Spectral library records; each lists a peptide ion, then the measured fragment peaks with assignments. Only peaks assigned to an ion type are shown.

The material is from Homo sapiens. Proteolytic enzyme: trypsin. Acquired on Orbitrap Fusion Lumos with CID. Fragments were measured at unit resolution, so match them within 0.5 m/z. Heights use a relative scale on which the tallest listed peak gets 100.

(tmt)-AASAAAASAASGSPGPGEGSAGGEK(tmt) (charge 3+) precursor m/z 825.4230
442.3 17 b3-NH3 or b9-H2O(2+)
486.8 20 b10(2+)
530.4 13 b4
549.9 12 b12-H2O(2+)
602.4 22 b13(2+)
619.4 8 y4
627.4 5 y12-H2O(2+)
636.4 100 y12(2+)
679.9 16 y13(2+)
690.5 4 y5
699.4 5 y14-H2O(2+)
708.4 6 y14(2+)
743.5 8 b7
752.0 5 y15(2+)
812.0 6 b18-H2O(2+)
834.5 16 y7
901.6 4 b9
919.6 4 b21-H2O(2+)
972.6 10 b10
1059.6 8 b11
1116.7 5 b12
1117.6 7 y10
1174.7 13 y11
1203.7 49 b13
1204.7 4 b13 13C
1271.7 39 y12
1272.7 5 y12 13C
Conf.: high, 99%

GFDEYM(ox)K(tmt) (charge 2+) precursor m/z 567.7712
320.2 15 b3
376.3 78 y1
449.3 24 b4
465.8 48 y5(2+)
523.4 94 y2
558.9 100 p-H2O(2+)
584.3 10 a5
594.2 10 b5-H2O
612.3 41 b5
686.4 69 y3
741.3 13 b6-H2O
759.4 31 b6
815.5 12 y4
930.5 10 y5
Conf.: high, 99%

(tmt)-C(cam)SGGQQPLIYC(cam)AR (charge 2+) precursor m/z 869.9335
362.2 13 a1
390.3 23 b1
477.2 16 b2
534.3 16 b3
569.3 46 y4
570.3 22 y4 13C
682.4 13 y5
719.4 41 b5
720.4 16 b5 13C
847.4 100 b6
848.5 70 b6 13C
861.7 66 p-NH3(2+)
892.5 40 y7
1057.6 32 b8
1170.7 30 b9
1349.9 14 y12
Conf.: high, 99%